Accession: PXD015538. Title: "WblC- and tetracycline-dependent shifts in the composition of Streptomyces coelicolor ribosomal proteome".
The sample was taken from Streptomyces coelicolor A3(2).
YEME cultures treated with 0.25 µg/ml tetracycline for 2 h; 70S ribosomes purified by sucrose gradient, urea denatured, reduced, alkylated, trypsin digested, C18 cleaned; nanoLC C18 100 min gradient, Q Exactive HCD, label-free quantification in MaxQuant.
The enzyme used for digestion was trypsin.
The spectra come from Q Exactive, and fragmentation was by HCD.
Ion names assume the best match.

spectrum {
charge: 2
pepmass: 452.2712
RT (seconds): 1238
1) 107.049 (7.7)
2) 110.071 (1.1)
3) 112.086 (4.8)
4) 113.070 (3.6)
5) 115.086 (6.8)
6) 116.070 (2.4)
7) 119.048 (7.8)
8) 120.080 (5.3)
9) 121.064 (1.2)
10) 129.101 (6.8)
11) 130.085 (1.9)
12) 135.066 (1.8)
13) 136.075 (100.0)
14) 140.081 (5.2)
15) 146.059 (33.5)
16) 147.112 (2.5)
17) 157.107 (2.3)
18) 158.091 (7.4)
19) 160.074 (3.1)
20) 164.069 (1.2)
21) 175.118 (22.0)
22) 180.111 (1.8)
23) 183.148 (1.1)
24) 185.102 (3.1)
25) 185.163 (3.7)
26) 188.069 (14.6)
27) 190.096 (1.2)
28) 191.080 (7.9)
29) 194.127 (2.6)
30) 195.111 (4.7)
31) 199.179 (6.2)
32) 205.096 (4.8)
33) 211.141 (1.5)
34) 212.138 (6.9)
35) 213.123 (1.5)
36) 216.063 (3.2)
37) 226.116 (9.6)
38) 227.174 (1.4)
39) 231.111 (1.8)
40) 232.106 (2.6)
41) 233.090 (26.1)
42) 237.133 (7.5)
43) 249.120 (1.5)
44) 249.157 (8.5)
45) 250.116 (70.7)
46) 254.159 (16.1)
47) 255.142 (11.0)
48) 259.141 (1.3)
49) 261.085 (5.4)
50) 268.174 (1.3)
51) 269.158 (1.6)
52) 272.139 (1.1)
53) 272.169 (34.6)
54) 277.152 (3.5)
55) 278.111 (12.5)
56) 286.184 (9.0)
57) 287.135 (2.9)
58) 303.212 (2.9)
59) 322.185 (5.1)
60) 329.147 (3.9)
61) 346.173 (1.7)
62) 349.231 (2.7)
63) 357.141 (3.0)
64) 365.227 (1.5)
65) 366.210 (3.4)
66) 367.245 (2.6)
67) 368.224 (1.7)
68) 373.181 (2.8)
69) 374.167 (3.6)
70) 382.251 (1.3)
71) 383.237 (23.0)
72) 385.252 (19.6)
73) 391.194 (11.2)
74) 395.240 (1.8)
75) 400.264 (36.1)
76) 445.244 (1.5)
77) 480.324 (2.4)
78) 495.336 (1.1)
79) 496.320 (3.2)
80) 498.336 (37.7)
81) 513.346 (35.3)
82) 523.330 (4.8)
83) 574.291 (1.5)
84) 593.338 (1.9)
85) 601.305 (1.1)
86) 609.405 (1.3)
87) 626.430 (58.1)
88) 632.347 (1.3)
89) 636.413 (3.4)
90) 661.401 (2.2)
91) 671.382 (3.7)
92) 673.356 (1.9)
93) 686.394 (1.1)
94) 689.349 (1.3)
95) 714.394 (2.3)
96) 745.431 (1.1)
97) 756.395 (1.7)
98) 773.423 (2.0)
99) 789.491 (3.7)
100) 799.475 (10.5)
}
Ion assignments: 136.075 immonium Y | 250.116 a2+ | 626.430 y5+ | 400.264 y3+ | 513.346 y4+ | 383.237 y3-NH3+ | 254.159 int. PR | 278.111 b2+ | 391.194 b3+ | 286.184 y2-NH3+ | 249.157 int. YL-CO | 129.101 y1-H2O+ | 199.179 int. LI-CO | 261.085 b2-NH3+ | 112.086 immonium R-NH3 | 789.491 y6+ | 374.167 b3-NH3+ | 277.152 int. YL | 496.320 y4-NH3+ | 303.212 y2+ | 373.181 b3-H2O+ | 367.245 int. IPR | 147.112 y1+ | 480.324 int. LIPR | 130.085 y1-NH3+ | 211.141 int. IP | 227.174 int. LI | 609.405 y5-NH3+ | 382.251 y3-H2O+ | 183.148 int. IP-CO | 495.336 y4-H2O+
Sequences that fit: {"NYLIPRK": "firm, 99%"}
Monoisotopic mass: 902.5338 Da
Mass error: -6.6 ppm
Explained intensity: 53%
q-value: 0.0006
Organism: Streptomyces coelicolor
Precursor neutral mass: 902.528 Da